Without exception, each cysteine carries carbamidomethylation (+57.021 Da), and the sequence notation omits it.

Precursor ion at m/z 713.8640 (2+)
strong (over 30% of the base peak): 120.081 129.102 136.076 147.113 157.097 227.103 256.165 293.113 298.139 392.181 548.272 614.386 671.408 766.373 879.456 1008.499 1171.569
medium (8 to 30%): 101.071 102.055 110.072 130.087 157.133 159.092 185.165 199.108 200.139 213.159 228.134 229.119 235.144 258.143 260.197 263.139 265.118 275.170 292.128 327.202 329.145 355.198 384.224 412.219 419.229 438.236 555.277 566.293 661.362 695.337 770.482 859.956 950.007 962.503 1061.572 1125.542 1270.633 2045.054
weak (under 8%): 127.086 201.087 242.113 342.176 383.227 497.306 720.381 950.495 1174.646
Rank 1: (+43.01)-IVYEIAEQYQK
Confidence: 90%
Mods: carbamylation on the N-terminus | Formula: C65H99N15O21 | Calculated mass: 1425.7140 Da | Mass error: -0.4 ppm | Share of listed intensity explained: 60% | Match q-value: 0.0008 | Measured neutral mass: 1425.713 Da | Order not shown by the fragments: none
Peak assignments: 101.07 -> Imm-Q, 102.06 -> Imm-E, 129.10 -> a1, 130.09 -> y1-NH3, 136.08 -> Imm-Y, 147.11 -> y1, 157.10 -> b1, 201.09 -> int(AE), 235.14 -> int(VY-CO), 256.17 -> b2, 258.14 -> y2-NH3, 263.14 -> int(VY), 265.12 -> int(YE-CO), 275.17 -> y2, 292.13 -> int(QY), 293.11 -> int(YE), 329.15 -> int(AEQ), 392.18 -> int(VYE), 419.23 -> b3, 438.24 -> y3, 548.27 -> b4, 566.29 -> y4, 661.36 -> b5, 695.34 -> y5, 766.37 -> y6, 879.46 -> y7, 1008.50 -> y8, 1171.57 -> y9, 1270.63 -> y10

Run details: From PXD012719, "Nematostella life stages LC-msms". The sample derives from Nematostella vectensis. Proteins were proteolysed with trypsin. Instrument | Q Exactive. Fragment peaks have been charge-reduced to 1+ wherever their charge could be determined.